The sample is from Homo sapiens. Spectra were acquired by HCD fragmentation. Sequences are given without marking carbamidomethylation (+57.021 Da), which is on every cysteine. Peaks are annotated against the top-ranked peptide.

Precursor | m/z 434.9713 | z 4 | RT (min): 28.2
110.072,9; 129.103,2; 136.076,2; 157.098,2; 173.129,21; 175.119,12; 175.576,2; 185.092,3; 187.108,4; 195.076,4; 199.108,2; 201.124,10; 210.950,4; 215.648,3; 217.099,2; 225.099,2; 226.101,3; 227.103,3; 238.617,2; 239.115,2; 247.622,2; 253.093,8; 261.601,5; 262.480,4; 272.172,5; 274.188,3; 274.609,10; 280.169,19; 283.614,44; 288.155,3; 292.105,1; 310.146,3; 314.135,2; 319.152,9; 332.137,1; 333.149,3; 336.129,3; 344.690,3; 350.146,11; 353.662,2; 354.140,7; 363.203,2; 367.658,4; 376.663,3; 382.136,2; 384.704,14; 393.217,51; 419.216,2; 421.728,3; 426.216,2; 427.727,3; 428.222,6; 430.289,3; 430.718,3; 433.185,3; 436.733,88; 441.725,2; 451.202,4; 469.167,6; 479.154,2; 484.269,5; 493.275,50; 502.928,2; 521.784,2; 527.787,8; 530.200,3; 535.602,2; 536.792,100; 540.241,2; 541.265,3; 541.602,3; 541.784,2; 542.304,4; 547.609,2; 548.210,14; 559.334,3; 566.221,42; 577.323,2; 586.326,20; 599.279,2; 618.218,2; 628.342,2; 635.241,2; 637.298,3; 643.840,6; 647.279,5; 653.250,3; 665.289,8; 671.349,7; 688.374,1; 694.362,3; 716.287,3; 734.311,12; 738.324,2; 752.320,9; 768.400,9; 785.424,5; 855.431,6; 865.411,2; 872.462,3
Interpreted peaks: {"175.119": "y1 +R", "274.188": "y2 +V", "430.289": "y3 +R", "215.648": "y3(2+)", "559.334": "y4 +E", "280.169": "y4(2+)", "688.374": "y5 +E", "344.690": "y5(2+)", "785.424": "y6 +P", "393.217": "y6(2+)", "262.480": "y6(3+)", "872.462": "y7 +S", "436.733": "y7(2+)", "493.275": "y8(2+) +L", "536.792": "y9(2+) +S", "586.326": "y10(2+) +V", "643.840": "y11(2+) +D", "694.362": "y12(2+) +T", "350.146": "b3 +PDH", "175.576": "b3(2+)", "226.101": "b4(2+) +T", "566.221": "b5 +D", "283.614": "b5(2+)", "665.289": "b6 +V", "333.149": "b6(2+)", "752.320": "b7 +S", "376.663": "b7(2+)", "865.411": "b8 +L", "542.304": "y4-17", "671.349": "y5-17", "768.400": "y6-17", "384.704": "y6-17(2+)", "855.431": "y7-17", "427.727": "y7-18(2+)", "428.222": "y7-17(2+)", "484.269": "y8-18(2+)", "527.787": "y9-18(2+)", "577.323": "y10-18(2+)", "195.076": "b2-18", "332.137": "b3-18", "433.185": "b4-18", "548.210": "b5-18", "274.609": "b5-18(2+)", "647.279": "b6-18", "734.311": "b7-18", "367.658": "b7-18(2+)", "185.092": "a2", "637.298": "a6", "173.129": "internal SL-28", "187.108": "internal VS", "199.108": "internal PE-28", "201.124": "internal SL", "225.099": "internal DH-28", "227.103": "internal PE", "239.115": "internal HT", "253.093": "internal DH", "288.155": "internal SLS", "314.135": "internal SPE", "336.129": "internal DHT-18", "354.140": "internal DHT", "469.167": "internal DHTD", "110.072": "Imm-H"}
First choice: PDHTDVSLSPEERVR [0.99]
Modifications: none
Molecular formula: C72H117N23O27
Mass error: +4.1 ppm
Matched intensity: 88%
Taxon: Homo sapiens